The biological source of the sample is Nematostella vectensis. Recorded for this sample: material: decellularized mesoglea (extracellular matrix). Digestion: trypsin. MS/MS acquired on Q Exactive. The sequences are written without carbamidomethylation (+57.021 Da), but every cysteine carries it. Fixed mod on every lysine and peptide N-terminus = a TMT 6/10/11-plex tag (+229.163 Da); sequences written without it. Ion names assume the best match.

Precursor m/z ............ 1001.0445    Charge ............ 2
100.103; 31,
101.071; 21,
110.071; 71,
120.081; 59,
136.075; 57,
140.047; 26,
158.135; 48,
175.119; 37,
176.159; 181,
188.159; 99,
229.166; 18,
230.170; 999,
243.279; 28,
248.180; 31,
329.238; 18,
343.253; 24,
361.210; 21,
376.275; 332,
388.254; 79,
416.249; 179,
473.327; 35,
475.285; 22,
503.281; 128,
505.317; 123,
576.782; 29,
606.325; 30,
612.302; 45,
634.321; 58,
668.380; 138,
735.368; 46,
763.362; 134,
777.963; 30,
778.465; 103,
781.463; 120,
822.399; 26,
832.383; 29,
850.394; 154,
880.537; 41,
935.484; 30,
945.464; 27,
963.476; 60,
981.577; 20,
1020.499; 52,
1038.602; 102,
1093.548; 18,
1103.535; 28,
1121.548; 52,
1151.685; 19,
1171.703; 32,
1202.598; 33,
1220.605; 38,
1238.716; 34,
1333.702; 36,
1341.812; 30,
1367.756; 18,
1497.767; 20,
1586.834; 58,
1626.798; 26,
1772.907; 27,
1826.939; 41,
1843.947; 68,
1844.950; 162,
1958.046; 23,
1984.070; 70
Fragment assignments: y_1 376.275; y_2 505.317; y_3 668.380; y_4 781.463; y_5 880.537; y_6 981.577; y_7 1038.602; y_8 1151.685; y_9 1238.716; y_10 1367.756; b_1 416.249; b_2 503.281; b_3 634.321; b_4 763.362; b_5 850.394; b_6 963.476; b_7 1020.499; b_8 1121.548; b_9 1220.605; b_10 1333.702; b_5-H2O 832.383; b_6-H2O 945.464; b_8-H2O 1103.535; b_9-H2O 1202.598; a_1 388.254; a_2 475.285; a_3 606.325; a_4 735.368; a_5 822.399; a_6 935.484; a_8 1093.548; Y immonium 136.075; tag ion 230.170
Matches:
1) WSMESIGTVLYEK [high]
Modified residues: only the fixed ones; Formula: C86[13C]8H147N17[15N]2O26S; Mass error: +2.5 ppm; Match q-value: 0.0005; Protein: Cholesterol side-chain cleavage enzyme, mitochondrial (NEMVEDRAFT_v1g140839, A7T0U5); Position in protein: 159-171; Species: Nematostella vectensis; Measured neutral mass: 2000.074 Da